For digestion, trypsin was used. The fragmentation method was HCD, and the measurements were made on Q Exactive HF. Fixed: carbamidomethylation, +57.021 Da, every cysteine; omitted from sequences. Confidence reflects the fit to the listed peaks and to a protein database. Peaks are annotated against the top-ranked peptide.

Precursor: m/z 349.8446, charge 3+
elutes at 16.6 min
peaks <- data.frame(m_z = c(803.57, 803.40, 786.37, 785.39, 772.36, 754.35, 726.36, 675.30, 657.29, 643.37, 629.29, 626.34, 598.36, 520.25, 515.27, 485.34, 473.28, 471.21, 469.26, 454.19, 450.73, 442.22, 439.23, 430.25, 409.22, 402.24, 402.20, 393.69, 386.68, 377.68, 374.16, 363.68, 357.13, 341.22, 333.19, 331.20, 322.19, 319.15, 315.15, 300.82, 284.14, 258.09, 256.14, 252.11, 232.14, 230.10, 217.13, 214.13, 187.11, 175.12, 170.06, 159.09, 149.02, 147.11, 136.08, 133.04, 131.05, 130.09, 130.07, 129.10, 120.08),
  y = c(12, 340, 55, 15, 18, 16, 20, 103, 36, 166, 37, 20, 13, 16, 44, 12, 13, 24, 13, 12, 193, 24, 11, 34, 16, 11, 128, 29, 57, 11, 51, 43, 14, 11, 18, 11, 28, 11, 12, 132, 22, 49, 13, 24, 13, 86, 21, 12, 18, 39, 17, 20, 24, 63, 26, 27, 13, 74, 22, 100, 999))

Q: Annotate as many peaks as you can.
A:
120.08	imm. F
129.10	y1-H2O
130.09	y1-NH3
133.04	imm. C(cam)
147.11	y1
159.09	imm. W
214.13	GR internal
217.13	a2
230.10	PC-CO internal
256.14	PW-CO internal
258.09	PC internal
284.14	PW internal
300.82	y7³⁺
322.19	y5²⁺
333.19	y2
374.16	CGR internal
393.69	y6-NH3²⁺
402.20	y6²⁺
430.25	y3
442.22	y7-NH3²⁺
450.73	y7²⁺
471.21	PCGR internal
626.34	y5-NH3
643.37	y5
754.35	PCGRPW internal
786.37	y6-NH3
803.40	y6

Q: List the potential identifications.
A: FPCGRPWK
Match confidence: 99%